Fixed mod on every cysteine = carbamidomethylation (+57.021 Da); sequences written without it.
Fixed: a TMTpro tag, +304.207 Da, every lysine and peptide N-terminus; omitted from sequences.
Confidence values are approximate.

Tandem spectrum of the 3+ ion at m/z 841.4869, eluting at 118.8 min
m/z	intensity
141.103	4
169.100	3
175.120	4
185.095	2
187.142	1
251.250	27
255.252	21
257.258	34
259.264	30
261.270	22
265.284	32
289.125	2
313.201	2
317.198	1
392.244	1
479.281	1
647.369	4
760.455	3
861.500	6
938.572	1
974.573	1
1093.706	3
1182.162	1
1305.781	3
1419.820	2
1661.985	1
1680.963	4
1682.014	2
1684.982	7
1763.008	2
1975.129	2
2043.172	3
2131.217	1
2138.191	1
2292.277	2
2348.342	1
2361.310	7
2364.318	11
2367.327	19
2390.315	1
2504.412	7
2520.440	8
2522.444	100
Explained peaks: 2522.444 -> p | 861.500 -> b6 | 647.369 -> b4 | 175.120 -> y1 | 760.455 -> b5 | 1093.706 -> y6 | 1305.781 -> y8 | 1419.820 -> y9 | 1975.129 -> b13 | 1763.008 -> y12 | 479.281 -> b2 | 2348.342 -> b16 | 2131.217 -> y16 | 2138.191 -> b14 | 392.244 -> b1 | 1661.985 -> y11 | 974.573 -> b7
Top hit: SSPAITLENPDIKYPLR (0.90)
PTMs: only the fixed ones | Mass error: -0.5 ppm | Backbone bonds with an ion: 12 of 16 | Precursor neutral mass: 2521.439 Da | Order taken from the database: P3-A4, P10-D11, I12-K13, P15-L16

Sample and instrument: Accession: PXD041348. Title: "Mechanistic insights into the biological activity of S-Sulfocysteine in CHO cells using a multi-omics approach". The biological material was derived from Cricetulus griseus. Experimental condition: run type: fraction series; strain: CHO-K1 GS; material: cells; extract: tryptic peptides, high pH reversed-phase fraction; fraction: fraction 3. The proteins had been digested by trypsin. Note that the instrument was timsTOF Pro.